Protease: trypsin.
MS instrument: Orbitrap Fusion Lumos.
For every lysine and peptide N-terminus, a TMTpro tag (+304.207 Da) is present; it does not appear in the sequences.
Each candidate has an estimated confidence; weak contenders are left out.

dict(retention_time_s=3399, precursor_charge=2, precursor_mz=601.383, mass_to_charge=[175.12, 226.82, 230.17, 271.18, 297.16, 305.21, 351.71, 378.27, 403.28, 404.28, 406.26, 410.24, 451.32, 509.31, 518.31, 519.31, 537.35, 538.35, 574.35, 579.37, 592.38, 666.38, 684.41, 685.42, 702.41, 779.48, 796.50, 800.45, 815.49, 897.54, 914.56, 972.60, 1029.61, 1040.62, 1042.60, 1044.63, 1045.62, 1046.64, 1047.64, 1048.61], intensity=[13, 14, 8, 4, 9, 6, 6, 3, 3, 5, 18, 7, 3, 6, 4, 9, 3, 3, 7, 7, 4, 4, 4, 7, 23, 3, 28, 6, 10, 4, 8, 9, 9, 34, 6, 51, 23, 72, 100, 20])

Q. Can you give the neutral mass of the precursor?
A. Neutral mass = 2 × (m/z − 1.00728) = 1200.751 Da.

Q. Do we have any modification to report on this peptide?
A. No, none.

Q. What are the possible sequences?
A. TPAQIVIR
Confidence in the match: very high

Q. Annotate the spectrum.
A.
ion	m/z
y7	796.50
b4	702.41
b1	406.26
y1	175.12
b5	815.49
int. PAQ	297.16
b6	914.56
b3	574.35
int. PAQI	410.24
int. PAQIV	509.31
whole tag	305.21
y2-NH3	271.18
precursor-H2O^2	592.38
a1	378.27
y7-NH3	779.48

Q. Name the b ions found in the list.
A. b1, b3, b4, b5 and b6.